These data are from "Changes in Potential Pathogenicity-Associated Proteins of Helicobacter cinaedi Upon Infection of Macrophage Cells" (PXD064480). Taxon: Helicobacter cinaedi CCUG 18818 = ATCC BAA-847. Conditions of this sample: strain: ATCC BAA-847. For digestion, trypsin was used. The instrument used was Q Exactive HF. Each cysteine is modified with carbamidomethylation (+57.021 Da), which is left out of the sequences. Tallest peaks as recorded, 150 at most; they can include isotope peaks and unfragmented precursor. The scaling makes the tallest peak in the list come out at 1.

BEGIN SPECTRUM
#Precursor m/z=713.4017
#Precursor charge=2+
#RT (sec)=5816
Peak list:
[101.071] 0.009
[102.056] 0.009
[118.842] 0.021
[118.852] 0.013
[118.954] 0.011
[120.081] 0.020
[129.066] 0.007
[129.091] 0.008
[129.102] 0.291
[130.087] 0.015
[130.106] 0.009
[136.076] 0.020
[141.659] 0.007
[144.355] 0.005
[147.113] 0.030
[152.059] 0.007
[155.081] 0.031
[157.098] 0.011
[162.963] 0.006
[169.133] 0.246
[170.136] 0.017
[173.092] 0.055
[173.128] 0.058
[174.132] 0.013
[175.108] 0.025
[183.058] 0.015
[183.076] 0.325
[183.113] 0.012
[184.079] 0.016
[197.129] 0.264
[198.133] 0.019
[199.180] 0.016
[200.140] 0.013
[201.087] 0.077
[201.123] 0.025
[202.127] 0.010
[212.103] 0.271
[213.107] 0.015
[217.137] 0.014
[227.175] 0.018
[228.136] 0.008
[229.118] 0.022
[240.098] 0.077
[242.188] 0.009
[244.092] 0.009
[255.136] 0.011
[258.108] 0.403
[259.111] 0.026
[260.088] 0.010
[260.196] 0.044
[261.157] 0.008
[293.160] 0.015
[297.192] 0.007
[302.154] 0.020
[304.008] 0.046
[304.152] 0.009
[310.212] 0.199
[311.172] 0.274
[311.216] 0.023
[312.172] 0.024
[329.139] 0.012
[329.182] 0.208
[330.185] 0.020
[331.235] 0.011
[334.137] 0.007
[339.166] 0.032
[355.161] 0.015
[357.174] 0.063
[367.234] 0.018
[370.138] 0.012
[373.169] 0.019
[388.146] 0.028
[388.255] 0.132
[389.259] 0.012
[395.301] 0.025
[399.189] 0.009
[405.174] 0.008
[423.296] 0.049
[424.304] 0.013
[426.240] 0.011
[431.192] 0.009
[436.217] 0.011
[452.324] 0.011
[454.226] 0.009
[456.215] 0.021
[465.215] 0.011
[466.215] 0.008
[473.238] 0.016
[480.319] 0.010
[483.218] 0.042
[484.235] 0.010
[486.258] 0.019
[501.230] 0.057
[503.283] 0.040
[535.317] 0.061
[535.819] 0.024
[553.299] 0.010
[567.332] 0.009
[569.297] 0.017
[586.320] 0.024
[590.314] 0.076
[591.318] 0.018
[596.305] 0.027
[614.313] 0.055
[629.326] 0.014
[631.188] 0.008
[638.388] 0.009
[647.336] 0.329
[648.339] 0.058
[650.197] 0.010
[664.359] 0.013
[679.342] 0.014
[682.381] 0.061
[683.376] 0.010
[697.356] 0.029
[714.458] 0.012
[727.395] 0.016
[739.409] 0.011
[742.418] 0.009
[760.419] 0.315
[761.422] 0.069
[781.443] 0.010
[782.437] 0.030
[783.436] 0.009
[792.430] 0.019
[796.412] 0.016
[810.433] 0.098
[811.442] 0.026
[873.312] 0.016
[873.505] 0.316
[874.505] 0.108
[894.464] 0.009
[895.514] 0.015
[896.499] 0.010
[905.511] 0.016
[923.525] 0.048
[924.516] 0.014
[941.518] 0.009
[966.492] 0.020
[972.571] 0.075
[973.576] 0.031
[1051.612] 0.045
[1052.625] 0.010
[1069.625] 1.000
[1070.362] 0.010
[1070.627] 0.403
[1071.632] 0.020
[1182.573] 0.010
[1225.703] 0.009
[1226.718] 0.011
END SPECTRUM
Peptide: EAGVPVILGSDGALK
Chance of being right: 0.99
Monoisotopic mass: 1424.7875 Da
Precursor error: +0.9 ppm
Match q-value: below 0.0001
Protein match: Biotin carboxylase (accC, A0AAI8QHF9)
Position in protein: 131-145
Observed mass: 1424.789 Da
Explained peaks: 147.11 y1; 260.20 y2; 331.24 y3; 388.26 y4; 503.28 y5; 590.31 y6; 647.34 y7; 760.42 y8; 873.51 y9; 972.57 y10; 1069.63 y11; 535.32 y11++; 201.09 b2; 258.11 b3; 357.17 b4; 454.23 b5; 553.30 b6; 923.53 b10; 129.10 y1-H2O; 130.09 y1-NH3; 242.19 y2-H2O; 486.26 y5-NH3; 629.33 y7-H2O; 1051.61 y11-H2O; 183.08 b2-H2O; 240.10 b3-H2O; 339.17 b4-H2O; 436.22 b5-H2O; 905.51 b10-H2O; 102.06 a1; 173.09 a2; 329.18 a4; 101.07 int(AG-CO); 129.07 int(AG); 157.10 int(GV); 169.13 int(VP-CO); 197.13 int(VP); 199.18 int(IL-CO); 227.18 int(IL); 228.14 int(AGV); 244.09 int(DGA); 260.09 int(GSD); 310.21 int(PVI); 373.17 int(LGSD); 423.30 int(PVIL); 480.32 int(PVILG); 130.11 y1-H2O M+1; 170.14 int(VP-CO) M+1; 184.08 b2-H2O M+1; 198.13 int(VP) M+1; 259.11 b3 M+1; 311.22 int(PVI) M+1; 330.19 a4 M+1; 389.26 y4 M+1; 535.82 y11++ M+1; 591.32 y6 M+1; 648.34 y7 M+1; 761.42 y8 M+1; 874.51 y9 M+1; 973.58 y10 M+1; 1070.63 y11 M+1; 1071.63 y11 M+2